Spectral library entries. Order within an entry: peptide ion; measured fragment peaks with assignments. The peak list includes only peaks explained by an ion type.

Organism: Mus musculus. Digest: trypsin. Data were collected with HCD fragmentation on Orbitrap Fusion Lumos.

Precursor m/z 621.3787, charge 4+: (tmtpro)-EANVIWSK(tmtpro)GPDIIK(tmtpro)
159.092 59 imm W
305.215 42 tag ion
434.255 8 b1
451.320 100 y1
564.405 30 y2
577.362 9 internal SK(tmtpro)G
619.337 73 b3
689.947 13 y7^2
718.406 80 b4
759.945 8 b8-18^2
797.465 10 b9^2
826.506 21 y9^2
831.488 38 b5
889.567 12 y5
Estimated probability: 99%

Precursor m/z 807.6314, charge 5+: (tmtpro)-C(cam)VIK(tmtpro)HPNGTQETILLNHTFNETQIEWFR
110.071 94 imm H
120.081 7 imm F
159.092 9 imm W
175.119 24 y1
212.103 17 internal PN
239.114 9 internal HT
252.110 12 internal NH
269.125 9 internal PNG
305.214 10 tag ion
322.187 10 y2
416.259 8 b5^3
465.246 16 b1
486.625 14 b7^3
505.631 12 b8^3
508.268 31 y3
555.354 100 b4^2
564.314 24 b2
582.000 17 b10^3
623.884 94 b5^2
625.014 30 b11^3
637.309 27 y4
658.697 56 b12^3
677.400 19 b3
696.392 22 b13^3
696.726 32 b13^3 13C
734.088 15 b14^3
750.394 21 y5
795.385 8 y12-18^2
795.883 9 y12-18^2 13C
878.453 16 y6
978.535 11 b12-18^2
979.499 36 y7
1108.543 19 y8
1222.587 44 y9
1369.655 45 y10
1470.705 31 y11
1721.807 8 y13
Estimated probability: 99%

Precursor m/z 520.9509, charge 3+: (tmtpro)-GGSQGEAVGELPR
101.071 5 imm Q
102.055 16 imm E
175.119 15 y1
187.072 21 internal GE
255.145 23 y2-17
258.109 7 internal GEA
272.172 14 y2
305.215 5 tag ion
362.237 6 b1
385.256 21 y3
419.258 21 b2
478.296 6 a3
488.280 13 b3-18
506.290 24 b3
514.299 11 y4
571.321 100 y5
634.349 31 b4
670.390 39 y6
691.371 35 b5
741.427 37 y7
792.417 5 a6
803.385 5 b6-17
820.413 22 b6
870.469 5 y8
891.451 18 b7
927.497 12 y9
Estimated probability: 99%